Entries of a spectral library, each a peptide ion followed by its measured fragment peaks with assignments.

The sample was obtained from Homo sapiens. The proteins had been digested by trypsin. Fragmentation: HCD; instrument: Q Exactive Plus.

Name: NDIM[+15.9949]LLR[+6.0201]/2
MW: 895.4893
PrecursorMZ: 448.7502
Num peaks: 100
101.071 24
102.055 7
106.050 21
115.051 7
131.118 5
133.128 6
136.076 10
137.104 18
137.117 31
140.071 8
143.046 10
143.118 8
145.097 9
149.045 10
155.128 38
158.060 10
159.077 5
161.092 10
167.056 12
168.066 5
169.053 5
171.077 6
171.113 7
173.128 5
175.087 5
181.139 5 y1
183.113 11
185.056 33
185.091 16
186.088 5
187.144 17
195.040 17
200.140 7
201.069 9
201.123 6
202.082 22 a2
203.103 82
212.066 18 b2-18
213.050 19 b2-17
213.088 5
215.140 7
219.077 7
219.134 5
226.044 5
230.077 100 b2
230.106 5
231.099 46
232.141 8
238.118 6
238.164 15
242.152 12
256.175 64
272.107 7
280.128 18
298.140 33
299.174 21
302.118 7
316.204 5
316.682 12
326.137 7 b3-17
330.109 12
343.018 7
343.161 13 b3
344.018 14
344.715 8
348.120 5
359.028 7
360.030 23
361.027 45
362.027 62
363.025 23
369.258 7
373.224 14
383.191 5
400.222 5
426.281 71
432.225 5
437.220 5
519.303 5
522.335 6
536.327 18 y4-18
537.313 47 y4-17
547.275 7
548.252 17
554.340 40 y4
564.327 10
566.352 6
616.320 10
617.291 7
632.365 5
633.355 7
637.360 6
660.360 11
661.345 13
665.411 10
667.422 37 y5
677.409 11
708.400 9
792.443 6
794.314 6
Probability correct: 85%

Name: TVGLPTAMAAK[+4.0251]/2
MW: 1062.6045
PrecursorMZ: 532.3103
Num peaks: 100
120.081 3
128.107 4
129.066 1
129.102 5 int. VG-28
130.086 2
133.128 3 y1-18
134.112 2 y1-17
136.076 5
137.117 2
138.055 4
143.118 6 int. GL-28
145.097 3
147.113 3
151.138 3 y1
155.082 2
155.127 2
157.098 1 int. VG
169.098 1
171.113 3 int. GL
173.129 100 a2
175.120 2
181.097 2 int. PT-18
181.139 1
185.128 2
187.144 12
199.071 1
199.107 4 int. PT
199.180 1
201.069 2
201.124 33 b2
201.148 1
203.103 2
215.139 5
216.099 3
222.175 2 y2
233.129 6
237.123 1
240.135 2 b3-18
243.135 1
252.134 5 int. PTA-18
252.178 2
258.145 44 b3
261.124 9
265.181 2
270.145 9 int. PTA
272.160 2
274.122 1 int. AMA
293.212 6 y3
294.181 2
314.155 2
322.189 2
332.199 1
341.183 2
343.236 6 a4
347.199 6 y7^2
360.192 3
371.229 2 b4
373.187 3
379.234 3
396.226 1
401.185 6 int. PTAM
422.239 1
424.254 6 y4
440.251 2
443.229 2
444.227 3
454.211 3
472.223 6 int. PTAMA
492.319 2
495.292 5 y5
500.762 2
504.288 2
514.283 7
515.270 2
520.321 4
543.259 5 int. PTAMAA
564.317 3
571.292 2
596.339 3 y6
607.357 2
614.337 2
642.330 3
675.380 2 y7-18
679.335 2
692.383 4
693.391 54 y7
713.371 2
720.421 6
721.437 2
731.405 2
806.477 2 y8
831.454 2
835.393 3
836.416 1
846.426 4
849.466 10
850.482 2
862.482 3
863.496 32 y9
890.428 2
Probability correct: 99%

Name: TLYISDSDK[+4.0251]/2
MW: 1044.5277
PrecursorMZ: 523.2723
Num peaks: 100
116.071 4
120.081 6
129.066 2
129.103 7
130.050 2
130.065 4
130.087 3
133.128 4 y1-18
134.112 2 y1-17
136.076 31 imm. Y
137.104 3
137.117 5
142.123 6
143.082 3
143.118 28
145.098 15
147.113 8
151.138 5 y1
155.127 3
157.098 3
159.113 5
161.093 5
169.133 2
171.113 11
173.093 13
173.128 3 int. IS-28
175.086 2
175.119 2
185.092 2
185.128 3
187.112 2
187.128 2
187.144 100 a2
187.166 4
189.087 4
197.130 3 b2-18
199.072 2
200.104 2
200.140 6
201.123 5 int. IS
203.068 2 int. SD
209.093 2
215.139 22 b2
217.084 3
228.135 4
233.165 3
234.145 4
237.122 2
243.133 2
245.076 4
249.160 13 int. LY-28
261.158 2
266.162 7 y2
272.159 3
277.156 5 int. LY
298.213 6
300.066 2
301.061 3
301.150 8
347.231 2
353.197 10 y3
373.697 5
375.131 2
378.203 4 b3
379.234 3
385.247 5
407.716 2
468.223 5 y4
486.223 2
498.328 4
514.757 2 precursor-17^2
545.308 8
546.317 10
547.313 10
548.294 3
554.257 2
555.256 26 y5
613.358 3
645.292 2
649.333 4
666.366 3
668.345 17 y6
669.333 5
704.385 5
713.357 5
746.385 12
773.394 6
774.413 3
814.424 3
830.399 4
831.403 34 y7
856.446 6
857.423 2
872.464 2
873.459 2
875.430 3
897.423 3
915.464 3
933.487 8
945.480 2
Probability correct: 99%

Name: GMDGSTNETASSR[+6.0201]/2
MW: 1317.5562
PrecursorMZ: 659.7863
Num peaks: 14
161.074 94 a2
189.069 42 b2
304.097 38 b3
355.205 34 y3
426.239 27 y4
488.724 21
527.288 87 y5
656.337 63 y6
693.286 24
770.380 69 y7
871.424 100 y8
958.463 55 y9
1015.479 73 y10
1130.500 98 y11
Probability correct: 99%